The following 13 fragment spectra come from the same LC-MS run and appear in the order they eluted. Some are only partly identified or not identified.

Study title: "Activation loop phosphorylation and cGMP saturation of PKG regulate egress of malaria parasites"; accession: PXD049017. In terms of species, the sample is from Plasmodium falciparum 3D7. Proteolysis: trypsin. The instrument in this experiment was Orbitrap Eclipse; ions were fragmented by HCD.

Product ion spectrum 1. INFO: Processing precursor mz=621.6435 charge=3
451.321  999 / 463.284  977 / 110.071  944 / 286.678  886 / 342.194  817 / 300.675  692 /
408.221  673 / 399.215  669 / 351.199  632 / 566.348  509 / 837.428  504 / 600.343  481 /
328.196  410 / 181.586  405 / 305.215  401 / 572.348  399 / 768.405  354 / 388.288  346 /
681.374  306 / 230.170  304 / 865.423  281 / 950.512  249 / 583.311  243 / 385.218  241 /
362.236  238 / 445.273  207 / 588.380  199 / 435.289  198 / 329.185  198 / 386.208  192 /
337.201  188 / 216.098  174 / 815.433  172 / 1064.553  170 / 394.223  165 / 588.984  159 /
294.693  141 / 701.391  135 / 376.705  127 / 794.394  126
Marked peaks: {"451.32": "y1 +K(+304.21)", "566.35": "y2 +D", "681.37": "y3 +D", "768.41": "y4 +S", "362.24": "b1 +(+304.21)-G", "463.28": "b2 +T", "600.34": "b3 +H", "300.68": "b3^2+", "701.39": "b4 +T", "351.20": "b4^2+", "815.43": "b5 +N", "408.22": "b5^2+", "837.43": "y5-98", "950.51": "y6-98", "1064.55": "y7-98", "583.31": "y8-98^2+", "445.27": "b2-18", "342.19": "b4-18^2+", "399.22": "b5-18^2+", "435.29": "a2", "572.35": "a3", "588.98": "p-98^3+", "216.10": "TN internal", "110.07": "immonium H", "305.22": "whole tag"}
Top hit: (+304.21)-GTHTNIS(+79.97)SDDK(+304.21)
Conf.: fairly high, 90%
Lower-ranked matches: (+304.21)-GTHTNISS(+79.97)DDK(+304.21) [very low, 5%]

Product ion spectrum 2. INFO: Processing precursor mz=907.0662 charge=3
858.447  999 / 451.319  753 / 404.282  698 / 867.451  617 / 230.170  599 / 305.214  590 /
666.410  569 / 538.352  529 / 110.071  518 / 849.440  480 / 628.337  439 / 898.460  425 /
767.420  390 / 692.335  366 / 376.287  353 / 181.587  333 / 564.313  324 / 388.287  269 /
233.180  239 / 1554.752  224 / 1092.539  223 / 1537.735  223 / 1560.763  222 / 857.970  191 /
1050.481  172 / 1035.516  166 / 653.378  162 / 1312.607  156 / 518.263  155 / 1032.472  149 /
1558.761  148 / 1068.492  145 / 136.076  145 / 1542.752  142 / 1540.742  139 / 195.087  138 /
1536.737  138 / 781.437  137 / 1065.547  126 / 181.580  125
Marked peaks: {"451.32": "y1 +K(+304.21)", "538.35": "y2 +S", "653.38": "y3 +D", "767.42": "y4 +N", "898.46": "y5 +M", "1035.52": "y6 +H", "518.26": "y6^2+", "1092.54": "y7 +G", "692.34": "b4-98", "110.07": "immonium H", "136.08": "immonium Y", "305.21": "whole tag"}
Top hit: (+304.21)-M(+15.99)GNS(+79.97)PSSYM(+15.99)QQGHMNDSK(+304.21)
Conf.: fairly high, 85%

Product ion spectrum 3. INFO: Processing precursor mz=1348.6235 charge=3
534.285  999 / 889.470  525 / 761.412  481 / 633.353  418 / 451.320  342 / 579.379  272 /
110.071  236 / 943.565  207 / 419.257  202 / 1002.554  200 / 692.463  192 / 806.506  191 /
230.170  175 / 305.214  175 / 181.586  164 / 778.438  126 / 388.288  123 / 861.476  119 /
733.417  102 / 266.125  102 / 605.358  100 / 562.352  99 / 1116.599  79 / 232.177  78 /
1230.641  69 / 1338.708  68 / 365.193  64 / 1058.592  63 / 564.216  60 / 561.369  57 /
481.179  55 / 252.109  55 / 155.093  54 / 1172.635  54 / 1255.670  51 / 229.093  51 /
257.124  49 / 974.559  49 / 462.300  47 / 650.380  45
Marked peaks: {"451.32": "y1 +K(+304.21)", "579.38": "y2 +Q", "692.46": "y3 +I", "806.51": "y4 +N", "943.57": "y5 +H", "1058.59": "y6 +D", "1172.64": "y7 +N", "419.26": "b1 +(+304.21)-N", "534.29": "b2 +D", "633.35": "b3 +V", "761.41": "b4 +Q", "889.47": "b5 +Q", "1002.55": "b6 +I", "1116.60": "b7 +N", "1230.64": "b8 +N", "561.37": "y2-18", "562.35": "y2-17", "1255.67": "y8-98", "605.36": "a3", "733.42": "a4", "861.48": "a5", "974.56": "a6", "229.09": "NN internal", "252.11": "HN internal", "257.12": "QQ internal", "266.13": "HQ internal", "365.19": "VHQ internal", "481.18": "NDHN internal", "110.07": "immonium H", "305.21": "whole tag"}
Top hit: (+304.21)-NDVQQINNSQNNNDNYVHQM(+15.99)T(+79.97)NDHNIQK(+304.21)
Conf.: low, 55%
Lower-ranked matches: (+304.21)-NDVQQINNS(+79.97)QNNNDNYVHQM(+15.99)TNDHNIQK(+304.21) [low, 40%]

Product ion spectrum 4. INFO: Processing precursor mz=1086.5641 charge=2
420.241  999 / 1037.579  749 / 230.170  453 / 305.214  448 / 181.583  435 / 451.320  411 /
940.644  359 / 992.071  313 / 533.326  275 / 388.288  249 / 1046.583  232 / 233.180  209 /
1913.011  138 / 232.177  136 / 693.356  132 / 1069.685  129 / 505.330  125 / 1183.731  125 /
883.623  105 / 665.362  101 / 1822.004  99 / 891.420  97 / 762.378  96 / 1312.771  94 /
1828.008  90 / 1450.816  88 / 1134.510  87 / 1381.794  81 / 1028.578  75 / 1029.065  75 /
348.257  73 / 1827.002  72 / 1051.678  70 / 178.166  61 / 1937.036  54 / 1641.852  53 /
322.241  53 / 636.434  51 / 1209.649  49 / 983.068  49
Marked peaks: {"451.32": "y1 +K(+304.21)", "883.62": "y2 +K(+304.21)", "940.64": "y3 +G", "1069.69": "y4 +E", "1183.73": "y5 +N", "1312.77": "y6 +E", "420.24": "b1 +(+304.21)-D", "533.33": "b2 +I", "693.36": "b3 +C(+57.02)", "1051.68": "y4-18", "1381.79": "y7-98", "762.38": "b4-98", "891.42": "b5-98", "1134.51": "b7-98", "505.33": "a2", "665.36": "a3", "1037.58": "p-98^2+", "305.21": "whole tag"}
Top hit: (+304.21)-DIC(+57.02)S(+79.97)ENEGK(+304.21)K(+304.21)
Conf.: high, 99%

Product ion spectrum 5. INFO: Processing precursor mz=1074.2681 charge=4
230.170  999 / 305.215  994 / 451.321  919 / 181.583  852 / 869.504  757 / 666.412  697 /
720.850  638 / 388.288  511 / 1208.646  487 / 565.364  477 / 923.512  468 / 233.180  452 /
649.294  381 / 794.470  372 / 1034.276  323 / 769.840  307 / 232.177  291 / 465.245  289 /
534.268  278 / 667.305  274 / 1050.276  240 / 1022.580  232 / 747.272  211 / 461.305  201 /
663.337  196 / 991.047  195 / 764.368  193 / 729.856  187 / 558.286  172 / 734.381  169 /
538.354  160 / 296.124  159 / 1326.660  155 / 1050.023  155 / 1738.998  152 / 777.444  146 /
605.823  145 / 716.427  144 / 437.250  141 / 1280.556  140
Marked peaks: {"451.32": "y1 +K(+304.21)", "565.36": "y2 +N", "666.41": "y3 +T", "794.47": "y4 +Q", "923.51": "y5 +E", "1022.58": "y6 +V", "1208.65": "y8 +GE", "869.50": "y10^2+ +PK(+304.21)", "991.05": "y12^2+ +NE", "465.25": "b1 +(+304.21)-C(+57.02)", "747.27": "b3 +S(+79.97)D", "769.84": "b7^2+", "777.44": "y4-17", "1326.66": "y18-17^2+", "534.27": "b2-98", "649.29": "b3-98", "605.82": "b5-98^2+", "663.34": "b6-98^2+", "720.85": "b7-98^2+", "764.37": "b8-98^2+", "437.25": "a1", "716.43": "EPK(+304.21)G internal", "305.22": "whole tag"}
Top hit: (+304.21)-C(+57.02)S(+79.97)DK(+304.21)EDDSPM(+15.99)DESINEPK(+304.21)GEVEQTNK(+304.21)
Conf.: high, 98%

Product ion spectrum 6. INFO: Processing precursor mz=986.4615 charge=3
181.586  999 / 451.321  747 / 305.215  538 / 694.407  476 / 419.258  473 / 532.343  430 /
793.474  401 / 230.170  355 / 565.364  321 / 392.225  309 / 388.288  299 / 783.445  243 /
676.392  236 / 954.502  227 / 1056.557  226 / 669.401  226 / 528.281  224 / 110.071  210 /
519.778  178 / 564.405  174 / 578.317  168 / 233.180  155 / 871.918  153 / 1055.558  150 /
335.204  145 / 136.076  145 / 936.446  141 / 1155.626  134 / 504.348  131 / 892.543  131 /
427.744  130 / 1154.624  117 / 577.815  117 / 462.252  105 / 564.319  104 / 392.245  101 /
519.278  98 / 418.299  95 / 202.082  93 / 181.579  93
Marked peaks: {"451.32": "y1 +K(+304.21)", "565.36": "y2 +N", "694.41": "y3 +E", "793.47": "y4 +V", "892.54": "y5 +V", "419.26": "b1 +(+304.21)-N", "532.34": "b2 +I", "669.40": "b3 +H", "335.20": "b3^2+", "783.45": "b4 +N", "392.23": "b4^2+", "427.74": "b5^2+ +A", "1055.56": "b7 +SN", "528.28": "b7^2+", "1154.62": "b8 +V", "577.82": "b8^2+", "676.39": "y3-18", "462.25": "b6-18^2+", "519.28": "b7-18^2+", "504.35": "a2", "202.08": "SN internal", "110.07": "immonium H", "136.08": "immonium Y", "305.22": "whole tag", "1155.63": "b8 isotope"}
Top hit: (+304.21)-NIHNASNVYS(+79.97)DGS(+79.97)NQVVENK(+304.21)
Conf.: low, 60%
Lower-ranked matches: (+304.21)-NIHNASNVY(+79.97)S(+79.97)DGSNQVVENK(+304.21) [very low, 20%]; (+304.21)-NIHNASNVY(+79.97)SDGS(+79.97)NQVVENK(+304.21) [very low, 15%]

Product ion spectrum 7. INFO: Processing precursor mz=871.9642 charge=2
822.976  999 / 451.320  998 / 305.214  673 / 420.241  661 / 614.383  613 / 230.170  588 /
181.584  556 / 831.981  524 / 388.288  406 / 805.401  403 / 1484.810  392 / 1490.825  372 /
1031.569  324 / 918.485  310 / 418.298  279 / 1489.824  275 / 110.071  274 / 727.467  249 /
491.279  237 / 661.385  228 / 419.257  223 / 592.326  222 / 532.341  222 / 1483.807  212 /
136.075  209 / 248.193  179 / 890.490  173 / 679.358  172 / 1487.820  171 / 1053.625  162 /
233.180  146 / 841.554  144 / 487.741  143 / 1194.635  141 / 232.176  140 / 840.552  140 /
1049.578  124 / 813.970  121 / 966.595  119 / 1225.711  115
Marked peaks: {"451.32": "y1 +K(+304.21)", "614.38": "y2 +Y", "727.47": "y3 +L", "840.55": "y4 +L", "420.24": "b1 +(+304.21)-D", "491.28": "b2 +A", "592.33": "b3 +T", "679.36": "b4 +S", "966.60": "y6-98", "1053.63": "y7-98", "1225.71": "y9-98", "805.40": "b6-98", "918.49": "b7-98", "1031.57": "b8-98", "1194.64": "b9-98", "822.98": "p-98^2+", "136.08": "immonium Y", "305.21": "whole tag", "841.55": "y4 isotope"}
Top hit: (+304.21)-DATSGS(+79.97)LLYK(+304.21)
Conf.: high, 98%

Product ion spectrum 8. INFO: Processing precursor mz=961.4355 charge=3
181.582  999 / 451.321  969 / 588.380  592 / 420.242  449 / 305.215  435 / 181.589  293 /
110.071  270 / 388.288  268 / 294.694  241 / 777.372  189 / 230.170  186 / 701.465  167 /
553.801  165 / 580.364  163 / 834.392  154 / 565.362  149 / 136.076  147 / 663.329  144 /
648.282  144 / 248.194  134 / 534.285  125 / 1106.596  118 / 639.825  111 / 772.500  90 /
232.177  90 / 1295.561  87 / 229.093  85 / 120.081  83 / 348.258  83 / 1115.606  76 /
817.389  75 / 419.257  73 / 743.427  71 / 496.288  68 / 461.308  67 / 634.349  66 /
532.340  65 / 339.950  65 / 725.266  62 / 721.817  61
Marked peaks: {"451.32": "y1 +K(+304.21)", "580.36": "y2 +E", "743.43": "y3 +Y", "496.29": "b6^2+", "1106.60": "b7 +D", "553.80": "b7^2+", "639.83": "b9^2+ +GD", "136.08": "immonium Y", "305.22": "whole tag"}
Top hit: (+304.21)-RNATLMDGDNS(+79.97)GNLS(+79.97)EYEK(+304.21)
Conf.: fairly high, 85%

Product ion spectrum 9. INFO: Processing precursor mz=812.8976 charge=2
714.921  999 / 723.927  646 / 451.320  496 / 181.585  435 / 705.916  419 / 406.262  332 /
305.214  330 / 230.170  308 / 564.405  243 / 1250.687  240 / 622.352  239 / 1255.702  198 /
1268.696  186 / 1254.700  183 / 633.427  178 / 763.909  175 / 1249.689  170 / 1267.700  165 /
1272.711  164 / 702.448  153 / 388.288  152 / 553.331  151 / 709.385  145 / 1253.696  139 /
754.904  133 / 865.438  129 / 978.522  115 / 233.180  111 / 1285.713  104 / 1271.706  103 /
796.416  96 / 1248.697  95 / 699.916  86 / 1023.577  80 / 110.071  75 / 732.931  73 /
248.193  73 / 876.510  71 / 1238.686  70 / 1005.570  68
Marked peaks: {"451.32": "y1 +K(+304.21)", "564.41": "y2 +L", "406.26": "b1 +(+304.21)-T", "553.33": "b2 +F", "633.43": "y3-98", "622.35": "b3-98", "709.39": "b4-98", "796.42": "b5-98", "763.91": "p-98^2+", "305.21": "whole tag"}
Top hit: (+304.21)-TFS(+79.97)SSS(+79.97)LK(+304.21)
Conf.: medium, 65%
Lower-ranked matches: (+304.21)-TFSS(+79.97)SS(+79.97)LK(+304.21) [very low, 15%]; (+304.21)-TFSSS(+79.97)S(+79.97)LK(+304.21) [very low, 15%]

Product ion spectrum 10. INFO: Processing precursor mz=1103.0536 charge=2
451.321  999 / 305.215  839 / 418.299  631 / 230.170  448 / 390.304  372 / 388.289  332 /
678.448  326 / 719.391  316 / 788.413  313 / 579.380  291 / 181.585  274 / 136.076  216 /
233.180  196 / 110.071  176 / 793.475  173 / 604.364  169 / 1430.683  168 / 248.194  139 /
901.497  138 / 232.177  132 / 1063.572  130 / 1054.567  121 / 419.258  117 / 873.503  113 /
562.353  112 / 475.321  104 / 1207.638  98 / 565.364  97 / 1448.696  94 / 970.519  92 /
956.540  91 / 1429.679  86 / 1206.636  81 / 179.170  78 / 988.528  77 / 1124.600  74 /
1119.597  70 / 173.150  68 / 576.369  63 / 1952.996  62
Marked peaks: {"451.32": "y1 +K(+304.21)", "579.38": "y2 +Q", "678.45": "y3 +V", "793.48": "y4 +D", "956.54": "y5 +Y", "1119.60": "y6 +Y", "1206.64": "y7 +S", "418.30": "b1 +(+304.21)-I", "475.32": "b2 +G", "604.36": "b3 +E", "719.39": "b4 +D", "562.35": "y2-17", "788.41": "b5-98", "901.50": "b6-98", "988.53": "b7-98", "1429.68": "b10-98", "390.30": "a1", "576.37": "a3", "136.08": "immonium Y", "305.22": "whole tag", "1207.64": "y7 isotope"}
Top hit: (+304.21)-IGEDS(+79.97)ISYYDVQK(+304.21)
Conf.: high, 98%

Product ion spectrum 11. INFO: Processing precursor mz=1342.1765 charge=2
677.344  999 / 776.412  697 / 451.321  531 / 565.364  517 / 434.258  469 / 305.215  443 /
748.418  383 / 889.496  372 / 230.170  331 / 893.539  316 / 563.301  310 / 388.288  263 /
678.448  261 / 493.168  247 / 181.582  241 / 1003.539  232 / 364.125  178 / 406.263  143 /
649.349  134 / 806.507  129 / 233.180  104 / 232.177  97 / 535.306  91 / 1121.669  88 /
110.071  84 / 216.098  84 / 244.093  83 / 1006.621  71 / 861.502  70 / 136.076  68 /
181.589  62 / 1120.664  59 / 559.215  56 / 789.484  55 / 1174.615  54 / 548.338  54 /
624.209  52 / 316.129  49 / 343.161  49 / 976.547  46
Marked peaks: {"451.32": "y1 +K(+304.21)", "565.36": "y2 +N", "678.45": "y3 +L", "806.51": "y4 +Q", "893.54": "y5 +S", "1006.62": "y6 +I", "1120.66": "y7 +N", "434.26": "b1 +(+304.21)-E", "563.30": "b2 +E", "677.34": "b3 +N", "776.41": "b4 +V", "889.50": "b5 +L", "1003.54": "b6 +N", "548.34": "y2-17", "789.48": "y4-17", "406.26": "a1", "535.31": "a2", "649.35": "a3", "748.42": "a4", "861.50": "a5", "216.10": "NT internal", "244.09": "EN internal", "343.16": "ENV internal", "136.08": "immonium Y", "305.22": "whole tag"}
Top hit: (+304.21)-EENVLNTS(+79.97)YENISQLNK(+304.21)
Conf.: low, 50%
Lower-ranked matches: (+304.21)-EENVLNT(+79.97)SYENISQLNK(+304.21) [low, 40%]; (+304.21)-EENVLNTSY(+79.97)ENISQLNK(+304.21) [very low, 5%]

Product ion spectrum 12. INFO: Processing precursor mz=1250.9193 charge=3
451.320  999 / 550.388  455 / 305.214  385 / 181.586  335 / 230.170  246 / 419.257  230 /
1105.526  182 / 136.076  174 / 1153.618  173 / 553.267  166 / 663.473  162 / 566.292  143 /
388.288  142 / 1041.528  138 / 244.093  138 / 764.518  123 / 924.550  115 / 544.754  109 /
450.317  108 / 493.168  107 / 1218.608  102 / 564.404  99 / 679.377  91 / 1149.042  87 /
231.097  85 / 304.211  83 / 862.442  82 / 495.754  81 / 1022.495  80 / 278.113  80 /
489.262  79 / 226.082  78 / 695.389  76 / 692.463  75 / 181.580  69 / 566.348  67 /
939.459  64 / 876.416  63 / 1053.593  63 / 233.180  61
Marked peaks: {"451.32": "y1 +K(+304.21)", "550.39": "y2 +V", "663.47": "y3 +I", "764.52": "y4 +T", "924.55": "y5 +C(+57.02)", "1053.59": "y6 +E", "419.26": "b1 +(+304.21)-N", "566.29": "b2 +M(+15.99)", "679.38": "b3 +L", "862.44": "b5-98", "1105.53": "b7-98", "1218.61": "b8-98", "231.10": "ET internal", "244.09": "QD internal", "278.11": "YN internal", "136.08": "immonium Y", "305.21": "whole tag"}
Top hit: (+304.21)-NM(+15.99)LS(+79.97)NQDIYNETENINDSTTEC(+57.02)TIVK(+304.21)
Conf.: fairly high, 90%

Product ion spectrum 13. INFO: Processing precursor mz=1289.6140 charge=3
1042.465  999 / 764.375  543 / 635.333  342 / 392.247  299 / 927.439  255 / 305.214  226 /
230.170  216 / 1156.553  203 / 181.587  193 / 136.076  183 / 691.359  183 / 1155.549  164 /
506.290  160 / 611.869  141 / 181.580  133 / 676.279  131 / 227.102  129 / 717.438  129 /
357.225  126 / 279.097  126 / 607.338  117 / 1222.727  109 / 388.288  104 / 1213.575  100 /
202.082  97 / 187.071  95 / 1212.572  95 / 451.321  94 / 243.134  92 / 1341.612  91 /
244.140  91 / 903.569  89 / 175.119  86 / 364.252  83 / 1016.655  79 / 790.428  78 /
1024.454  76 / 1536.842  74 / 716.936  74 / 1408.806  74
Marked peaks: {"175.12": "y1 +R", "392.25": "b1 +(+304.21)-S", "506.29": "b2 +N", "635.33": "b3 +E", "764.38": "b4 +E", "927.44": "b5 +Y", "1042.47": "b6 +D", "1155.55": "b7 +I", "1212.57": "b8 +G", "1341.61": "b9 +E", "244.14": "y2-98", "357.23": "y3-98", "903.57": "y5-98", "1016.66": "y6-98", "1536.84": "y10-98", "1024.45": "b6-18", "364.25": "a1", "607.34": "a3", "187.07": "GE internal", "202.08": "SN internal", "243.13": "IE internal", "279.10": "YD internal", "136.08": "immonium Y", "305.21": "whole tag", "1156.55": "b7 isotope", "1213.58": "b8 isotope"}
Top hit: (+304.21)-SNEEYDIGESNIEATFEENNYLNK(+304.21)LS(+79.97)R
Conf.: high, 99%